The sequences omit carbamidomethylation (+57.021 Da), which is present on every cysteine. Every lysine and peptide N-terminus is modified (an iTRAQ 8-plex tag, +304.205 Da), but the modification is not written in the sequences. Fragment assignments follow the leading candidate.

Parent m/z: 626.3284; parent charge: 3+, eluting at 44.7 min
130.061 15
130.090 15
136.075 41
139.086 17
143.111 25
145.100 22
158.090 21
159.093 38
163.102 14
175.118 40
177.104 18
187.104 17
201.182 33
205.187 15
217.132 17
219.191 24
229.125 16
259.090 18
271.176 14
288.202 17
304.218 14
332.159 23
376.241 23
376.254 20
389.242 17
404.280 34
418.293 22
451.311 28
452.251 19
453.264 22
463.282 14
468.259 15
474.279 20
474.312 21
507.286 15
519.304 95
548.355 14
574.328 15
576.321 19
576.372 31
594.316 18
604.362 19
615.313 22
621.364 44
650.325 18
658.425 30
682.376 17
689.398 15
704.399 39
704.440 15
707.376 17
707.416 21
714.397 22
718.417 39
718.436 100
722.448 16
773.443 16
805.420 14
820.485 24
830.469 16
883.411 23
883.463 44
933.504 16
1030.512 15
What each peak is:
136.075	Imm-Y
158.090	y1-NH3
175.118	y1
271.176	y2-NH3
288.202	y2
332.159	internal PFS
404.280	b1
474.312	y4
519.304	b2
621.364	y5
682.376	b3
718.417	y6
883.463	b6
1030.512	b7
Putative peptide: VDYSGGFEPFSVLR (99%)
PTMs: only the fixed ones | Chemical formula: C80[13C]7H129N20[15N]O25 | Matched intensity: 30% | Bond coverage: 10 of 13 | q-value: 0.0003 | Protein: Double-strand break repair protein (MRE11, A0ABI7XLQ5) | Observed mass: 1875.963 Da

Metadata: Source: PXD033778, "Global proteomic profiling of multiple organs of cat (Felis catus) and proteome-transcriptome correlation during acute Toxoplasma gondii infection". Sample: Felis catus. Recorded for this sample: time: 7 days post-infection. Digestion enzyme: trypsin. Recorded on TripleTOF 5600.